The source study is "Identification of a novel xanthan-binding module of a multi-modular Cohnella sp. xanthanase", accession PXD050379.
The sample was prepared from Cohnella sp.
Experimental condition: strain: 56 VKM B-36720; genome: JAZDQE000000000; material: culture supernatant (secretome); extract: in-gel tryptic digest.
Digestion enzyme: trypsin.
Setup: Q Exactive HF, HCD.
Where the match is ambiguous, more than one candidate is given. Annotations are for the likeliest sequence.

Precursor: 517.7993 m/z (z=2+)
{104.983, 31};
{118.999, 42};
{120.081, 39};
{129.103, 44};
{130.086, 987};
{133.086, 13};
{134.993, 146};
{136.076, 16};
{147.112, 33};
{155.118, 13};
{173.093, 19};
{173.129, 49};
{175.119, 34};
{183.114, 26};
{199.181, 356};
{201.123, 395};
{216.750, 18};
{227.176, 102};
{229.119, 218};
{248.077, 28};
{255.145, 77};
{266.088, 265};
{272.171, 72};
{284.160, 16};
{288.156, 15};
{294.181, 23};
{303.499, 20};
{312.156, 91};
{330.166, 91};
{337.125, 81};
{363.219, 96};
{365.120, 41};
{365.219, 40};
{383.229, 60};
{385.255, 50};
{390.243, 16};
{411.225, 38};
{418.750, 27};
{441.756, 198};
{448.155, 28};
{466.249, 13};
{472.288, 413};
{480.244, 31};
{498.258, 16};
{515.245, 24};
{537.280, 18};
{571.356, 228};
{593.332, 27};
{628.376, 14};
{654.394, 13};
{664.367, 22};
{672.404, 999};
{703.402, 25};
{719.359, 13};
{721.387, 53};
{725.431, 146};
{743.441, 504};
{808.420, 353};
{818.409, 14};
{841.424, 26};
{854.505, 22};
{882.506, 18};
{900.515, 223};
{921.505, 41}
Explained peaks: y1 +K at 147.11, y2 +F at 294.18, y3 +A at 365.22, y4 +D at 480.24, y5 +L at 593.33, y6 +A at 664.37, y7 +G at 721.39, y8 +S at 808.42, y9 +L at 921.51, b2 +LL at 227.18, y1-H2O at 129.10, y1-NH3 at 130.09, a2 at 199.18, imm(F) at 120.08
Proposed sequence: LLSGALDAFK (confidence 0.99)
PTMs: none | Formula: C48H79N11O14 | Theoretical neutral mass: 1033.5808 Da | Precursor mass error: +3.1 ppm | Share of listed intensity explained: 30% | Protein match: 6,7-dimethyl-8-ribityllumazine synthase (ribE, A0ABT6THV8) | Position in protein: 31-40 | Order not fixed by the main ion series: none